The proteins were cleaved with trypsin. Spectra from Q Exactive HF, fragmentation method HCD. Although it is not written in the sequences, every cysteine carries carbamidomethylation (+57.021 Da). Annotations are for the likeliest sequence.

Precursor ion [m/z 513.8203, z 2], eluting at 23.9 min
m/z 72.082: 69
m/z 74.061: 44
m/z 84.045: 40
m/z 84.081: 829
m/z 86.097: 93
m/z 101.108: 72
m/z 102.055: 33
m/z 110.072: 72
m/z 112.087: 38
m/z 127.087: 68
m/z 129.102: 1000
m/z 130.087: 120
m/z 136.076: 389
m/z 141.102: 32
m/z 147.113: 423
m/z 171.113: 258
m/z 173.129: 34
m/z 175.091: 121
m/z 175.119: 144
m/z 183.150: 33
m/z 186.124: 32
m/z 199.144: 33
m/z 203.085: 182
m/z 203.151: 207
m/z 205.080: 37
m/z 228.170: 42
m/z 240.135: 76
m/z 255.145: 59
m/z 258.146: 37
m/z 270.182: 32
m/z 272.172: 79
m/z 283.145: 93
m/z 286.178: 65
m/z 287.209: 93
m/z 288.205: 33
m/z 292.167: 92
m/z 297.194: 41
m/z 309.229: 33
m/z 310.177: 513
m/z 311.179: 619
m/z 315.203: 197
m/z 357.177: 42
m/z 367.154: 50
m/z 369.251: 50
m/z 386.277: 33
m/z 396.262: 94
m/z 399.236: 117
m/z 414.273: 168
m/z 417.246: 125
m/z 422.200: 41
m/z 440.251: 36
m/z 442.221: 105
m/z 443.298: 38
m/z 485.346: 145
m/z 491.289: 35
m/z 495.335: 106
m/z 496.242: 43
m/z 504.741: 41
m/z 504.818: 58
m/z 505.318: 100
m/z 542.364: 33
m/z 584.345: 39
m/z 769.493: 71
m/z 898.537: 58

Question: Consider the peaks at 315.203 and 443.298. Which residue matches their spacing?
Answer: For a gap of 128.095, the match is lysine (K), with residue mass 128.095.

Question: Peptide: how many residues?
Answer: The peptide is 9 residues long.

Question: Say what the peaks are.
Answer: [(147.113, "y1"), (315.203, "y3"), (443.298, "y4"), (542.364, "y5"), (769.493, "y7"), (898.537, "y8"), (258.146, "b2"), (584.345, "b5"), (129.102, "y1-H2O"), (130.087, "y1-NH3"), (297.194, "y3-H2O"), (240.135, "b2-H2O"), (101.108, "a1"), (504.818, "prec-H2O++"), (72.082, "imm V"), (84.045, "imm E-H2O"), (84.081, "imm K-NH3"), (86.097, "imm L/I"), (102.055, "imm E")]

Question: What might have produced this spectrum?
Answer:
  KENIVKPAK | 99%

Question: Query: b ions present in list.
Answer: b2 and b5.

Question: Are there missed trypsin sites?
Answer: 1: after K1.

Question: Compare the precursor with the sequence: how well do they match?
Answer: The calculated value is m/z 513.8189, and the resulting error is +2.6 ppm.